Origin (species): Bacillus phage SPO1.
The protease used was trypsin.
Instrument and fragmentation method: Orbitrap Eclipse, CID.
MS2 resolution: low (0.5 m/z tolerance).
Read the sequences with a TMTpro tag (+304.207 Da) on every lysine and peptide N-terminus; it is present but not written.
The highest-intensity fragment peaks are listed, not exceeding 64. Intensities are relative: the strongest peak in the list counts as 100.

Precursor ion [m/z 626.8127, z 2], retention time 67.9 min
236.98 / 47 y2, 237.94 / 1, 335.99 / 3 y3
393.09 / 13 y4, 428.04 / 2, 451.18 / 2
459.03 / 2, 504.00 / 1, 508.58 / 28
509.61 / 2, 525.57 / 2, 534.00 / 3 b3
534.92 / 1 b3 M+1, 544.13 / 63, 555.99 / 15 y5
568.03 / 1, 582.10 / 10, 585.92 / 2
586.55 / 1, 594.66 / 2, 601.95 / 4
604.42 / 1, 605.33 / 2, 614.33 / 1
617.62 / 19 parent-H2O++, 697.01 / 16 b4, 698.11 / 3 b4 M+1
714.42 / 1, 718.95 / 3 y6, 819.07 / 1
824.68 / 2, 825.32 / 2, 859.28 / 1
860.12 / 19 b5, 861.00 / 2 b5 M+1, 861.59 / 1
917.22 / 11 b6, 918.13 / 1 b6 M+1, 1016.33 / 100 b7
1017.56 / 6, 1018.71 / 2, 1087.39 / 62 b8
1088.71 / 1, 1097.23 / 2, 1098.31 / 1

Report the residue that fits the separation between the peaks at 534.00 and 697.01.
Delta = 163.01; match: tyrosine (Y) (residue mass 163.06).

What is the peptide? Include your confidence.
GATYYGVAM[+15.9949] (0.99)

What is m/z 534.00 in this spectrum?
That's b3 at m/z 534.00, in other words the first 3 residues (GAT), charge 1+.

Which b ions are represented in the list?
b3, b4, b5, b6, b7 and b8.